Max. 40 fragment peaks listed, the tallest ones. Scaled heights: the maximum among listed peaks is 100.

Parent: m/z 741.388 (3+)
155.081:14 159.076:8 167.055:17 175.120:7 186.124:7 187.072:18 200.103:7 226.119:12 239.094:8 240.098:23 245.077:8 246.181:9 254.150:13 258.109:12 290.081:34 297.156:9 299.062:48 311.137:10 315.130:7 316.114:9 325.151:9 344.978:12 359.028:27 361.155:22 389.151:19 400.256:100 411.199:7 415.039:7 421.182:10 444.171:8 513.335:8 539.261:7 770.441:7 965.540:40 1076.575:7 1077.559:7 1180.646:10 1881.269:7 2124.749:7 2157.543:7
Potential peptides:
1. ADEQAQGGPQAQGKETLIPGVK, high
Mods: none
Molecular formula: C94H156N28O34
Matched intensity: 30%
Backbone bonds with an ion: 6 of 21
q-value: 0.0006
Source protein: Iron-sulfur cluster carrier protein (mrp, A0A0K2GD16)
Organism: Nitrospira moscoviensis
Observed mass: 2221.142 Da
Stretches of unproven order: A1-D2, A5-L17, P19-G20, V21-K22
Fragment matches: 159.08 a2, 187.07 b2, 246.18 y2, 254.15 int(PGV), 297.16 int(PQA), 316.11 b3, 400.26 y4, 444.17 b4, 513.34 y5

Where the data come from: Organism of origin: Nitrospira moscoviensis. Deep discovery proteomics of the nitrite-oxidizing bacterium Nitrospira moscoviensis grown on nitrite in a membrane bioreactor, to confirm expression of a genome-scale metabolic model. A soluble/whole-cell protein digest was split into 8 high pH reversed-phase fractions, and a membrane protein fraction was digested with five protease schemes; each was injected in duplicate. Sample details: strain: M-1; genome: NZ_CP011801.1; material: cells; medium: NOB mineral salts medium with nitrite; setting: membrane bioreactor, steady state; extract: membrane protein fraction (DDM solubilised). The peptides come from proteins digested with trypsin. What were the spectra measured on? Q Exactive.